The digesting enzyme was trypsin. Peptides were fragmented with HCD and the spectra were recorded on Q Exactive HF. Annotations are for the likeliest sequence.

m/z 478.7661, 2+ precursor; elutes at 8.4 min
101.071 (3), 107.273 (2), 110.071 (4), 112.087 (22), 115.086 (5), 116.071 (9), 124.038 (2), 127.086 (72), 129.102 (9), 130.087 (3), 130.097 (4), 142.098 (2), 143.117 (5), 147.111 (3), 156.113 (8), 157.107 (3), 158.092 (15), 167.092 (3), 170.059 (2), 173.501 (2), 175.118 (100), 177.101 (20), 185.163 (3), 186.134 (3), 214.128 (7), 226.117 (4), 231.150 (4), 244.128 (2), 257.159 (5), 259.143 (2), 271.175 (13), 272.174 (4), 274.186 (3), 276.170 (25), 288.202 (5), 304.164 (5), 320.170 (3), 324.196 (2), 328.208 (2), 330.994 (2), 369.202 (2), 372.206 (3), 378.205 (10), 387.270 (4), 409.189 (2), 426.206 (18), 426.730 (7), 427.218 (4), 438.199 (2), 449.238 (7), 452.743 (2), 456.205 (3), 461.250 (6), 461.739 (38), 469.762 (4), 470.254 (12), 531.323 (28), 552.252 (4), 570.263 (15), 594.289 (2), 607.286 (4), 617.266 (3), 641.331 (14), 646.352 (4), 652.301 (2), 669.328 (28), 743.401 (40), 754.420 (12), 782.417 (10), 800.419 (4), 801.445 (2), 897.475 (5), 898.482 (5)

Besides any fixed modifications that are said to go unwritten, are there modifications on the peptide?
Yes. Modification entry: carbamidomethylation on the N-terminus.

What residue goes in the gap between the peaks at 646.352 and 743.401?
The separation is 97.049, consistent with proline (P) at residue mass 97.053.

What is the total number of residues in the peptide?
It has 8 residues.

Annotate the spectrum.
y_1 175.118 | y_2 288.202 | y_3 387.270 | y_5 531.323 | y_6 646.352 | y_7 743.401 | y_7 2+ 372.206 | b_1 214.128 | b_3 426.206 | b_5 570.263 | b_6 669.328 | b_7 782.417 | y_1-H2O 157.107 | y_1-NH3 158.092 | y_2-NH3 271.175 | y_5-H2O 2+ 257.159 | b_5-H2O 552.252 | b_6-NH3 652.301 | a_1 186.134 | a_6 641.331 | a_7 754.420 | parent-H2O 2+ 469.762 | parent-NH3 2+ 470.254 | int GSV-H2O 226.117 | int GSV 244.128 | int PDGSV 456.205 | imm(R-NH3) 112.087

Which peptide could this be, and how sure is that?
(cam)-RPDGSVIR
Confidence: highly likely, 85%

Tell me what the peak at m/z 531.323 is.
mz=531.323; ion=y_5; description=the last 5 residues (GSVIR), charge 1+

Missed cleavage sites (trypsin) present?
Count: 0.